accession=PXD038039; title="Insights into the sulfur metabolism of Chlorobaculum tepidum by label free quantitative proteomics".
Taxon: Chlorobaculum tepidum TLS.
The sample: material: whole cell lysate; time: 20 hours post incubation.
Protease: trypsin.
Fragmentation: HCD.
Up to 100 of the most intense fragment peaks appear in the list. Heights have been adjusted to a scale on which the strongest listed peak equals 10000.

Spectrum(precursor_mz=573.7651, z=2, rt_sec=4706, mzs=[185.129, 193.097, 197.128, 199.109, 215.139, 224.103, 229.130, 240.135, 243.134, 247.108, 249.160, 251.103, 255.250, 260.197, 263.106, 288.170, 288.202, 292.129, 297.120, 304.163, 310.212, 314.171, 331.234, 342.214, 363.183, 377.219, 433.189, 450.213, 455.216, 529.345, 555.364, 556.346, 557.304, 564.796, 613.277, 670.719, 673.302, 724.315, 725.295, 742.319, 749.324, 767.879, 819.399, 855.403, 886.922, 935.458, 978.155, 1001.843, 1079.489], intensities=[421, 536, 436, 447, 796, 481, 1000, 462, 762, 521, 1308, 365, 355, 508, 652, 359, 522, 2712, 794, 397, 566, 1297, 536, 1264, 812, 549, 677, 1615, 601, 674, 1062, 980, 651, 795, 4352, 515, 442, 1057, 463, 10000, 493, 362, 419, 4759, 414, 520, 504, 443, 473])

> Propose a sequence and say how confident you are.
  AGYIEYSGMR	0.99

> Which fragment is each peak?
215.139 IE-CO internal; 243.134 IE internal; 251.103 YS internal; 292.129 b3; 363.183 y3; 433.189 y4-NH3; 450.213 y4; 613.277 y5; 724.315 y6-H2O; 725.295 y6-NH3; 742.319 y6; 855.403 y7

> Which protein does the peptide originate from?
ExbB/TolQ family protein (CT0633, Q8KEQ3), residues 86 to 95.

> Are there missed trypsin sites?
No, none.